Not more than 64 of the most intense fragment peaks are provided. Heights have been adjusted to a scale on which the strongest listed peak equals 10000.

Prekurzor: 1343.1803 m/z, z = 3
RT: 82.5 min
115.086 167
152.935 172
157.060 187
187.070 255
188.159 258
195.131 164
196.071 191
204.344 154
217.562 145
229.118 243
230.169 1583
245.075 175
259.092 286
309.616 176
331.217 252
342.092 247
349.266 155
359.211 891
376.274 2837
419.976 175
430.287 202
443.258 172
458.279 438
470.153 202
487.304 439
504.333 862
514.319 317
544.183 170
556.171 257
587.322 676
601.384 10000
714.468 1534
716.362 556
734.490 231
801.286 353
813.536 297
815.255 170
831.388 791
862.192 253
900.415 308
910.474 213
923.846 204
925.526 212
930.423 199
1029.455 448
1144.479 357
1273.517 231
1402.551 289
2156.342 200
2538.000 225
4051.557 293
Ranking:
1. [TMT6plex]-EVEEDS[Phospho]EDEEM[Oxidation]SEDEEDDS[Phospho]S[Phospho]GEEVVIPQK[TMT6plex] | speculative
2. [TMT6plex]-EVEEDS[Phospho]EDEEM[Oxidation]S[Phospho]EDEEDDSS[Phospho]GEEVVIPQK[TMT6plex] | speculative
3. [TMT6plex]-EVEEDS[Phospho]EDEEM[Oxidation]S[Phospho]EDEEDDS[Phospho]SGEEVVIPQK[TMT6plex] | speculative
From protein: Nucleolin (NCL, P19338)
Location: 23-51
Species: Homo sapiens
Observed mass: 4026.519 Da
Assignments (best match): y1 = 376.274; y2 = 504.333; y3 = 601.384; y4 = 714.468; y5 = 813.536; b1 = 359.211; b2 = 458.279; b3 = 587.322; b4 = 716.362; b5 = 831.388; y2-NH3 = 487.304; b6-H3PO4 = 900.415; b7-H3PO4 = 1029.455; b8-H3PO4 = 1144.479; b9-H3PO4 = 1273.517; b10-H3PO4 = 1402.551; a1 = 331.217; a2 = 430.287; GE internal = 187.070; VE internal = 229.118; ED internal = 245.075; EE internal = 259.092; tag ion = 230.169

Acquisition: Sample species: Homo sapiens. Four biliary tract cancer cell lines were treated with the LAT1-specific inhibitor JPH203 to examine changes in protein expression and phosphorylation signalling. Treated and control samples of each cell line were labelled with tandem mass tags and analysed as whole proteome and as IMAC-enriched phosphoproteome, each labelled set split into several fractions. Sample details: strain: KKU-100; material: biliary tract cancer cells; extract: IMAC phosphopeptide enrichment. Enzyme used for proteolysis: trypsin. Spectra were acquired on Q Exactive.